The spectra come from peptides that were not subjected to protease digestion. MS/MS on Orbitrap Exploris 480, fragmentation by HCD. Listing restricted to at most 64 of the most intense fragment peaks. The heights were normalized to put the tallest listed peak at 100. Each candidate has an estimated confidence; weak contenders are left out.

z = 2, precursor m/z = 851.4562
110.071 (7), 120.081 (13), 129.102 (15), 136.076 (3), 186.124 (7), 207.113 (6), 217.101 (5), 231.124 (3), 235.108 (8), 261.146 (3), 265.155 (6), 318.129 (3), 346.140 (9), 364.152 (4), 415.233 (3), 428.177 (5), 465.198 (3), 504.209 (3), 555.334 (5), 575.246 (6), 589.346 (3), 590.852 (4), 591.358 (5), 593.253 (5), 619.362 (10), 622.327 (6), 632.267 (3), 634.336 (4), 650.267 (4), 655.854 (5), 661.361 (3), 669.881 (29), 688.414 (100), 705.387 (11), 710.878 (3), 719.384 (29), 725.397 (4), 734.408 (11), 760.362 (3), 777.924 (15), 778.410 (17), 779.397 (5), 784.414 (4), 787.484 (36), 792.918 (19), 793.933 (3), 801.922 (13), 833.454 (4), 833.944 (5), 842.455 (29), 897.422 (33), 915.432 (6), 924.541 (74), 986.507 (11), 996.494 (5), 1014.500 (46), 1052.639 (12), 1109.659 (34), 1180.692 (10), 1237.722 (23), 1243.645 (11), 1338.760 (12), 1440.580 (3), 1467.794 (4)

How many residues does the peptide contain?
The peptide is 16 residues long.

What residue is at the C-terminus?
Valine (V)

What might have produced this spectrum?
FSETGAGKHVPRAVFV
Confidence in the match: high, 99%
Other possibilities: -

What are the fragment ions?
110.071: imm H
120.081: imm F
186.124: internal-GK
207.113: a2
235.108: b2
265.155: y2
318.129: internal-SET
346.140: b3-H2O
364.152: b3
465.198: b4
504.209: b5-H2O
555.334: y10^2+
575.246: b6-H2O
590.852: y11^2+
591.358: y5
593.253: b6
619.362: y12^2+
632.267: b7-H2O
634.336: b12^2+
669.881: y13^2+
688.414: y6
719.384: b14^2+
725.397: y14-H2O^2+
734.408: y14^2+
760.362: b8-H2O
777.924: y15^2+
787.484: y7
792.918: b15^2+
842.455: precursor-H2O^2+
897.422: b9-H2O
915.432: b9
924.541: y8
986.507: a10
996.494: b10-H2O
1014.500: b10
1052.639: y9
1109.659: y10
1180.692: y11
1237.722: y12
1338.760: y13

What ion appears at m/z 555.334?
m/z 555.334 is assigned as y10^2+, that is, the last 10 residues (GKHVPRAVFV), charge 2+.

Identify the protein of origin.
Tubulin alpha-1A chain (TUBA1A, Q71U36, Homo sapiens), residues 53 to 68 (shared; other genes: 4).

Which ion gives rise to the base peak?
m/z 688.414, ion y6, the last 6 residues (PRAVFV), charge 1+.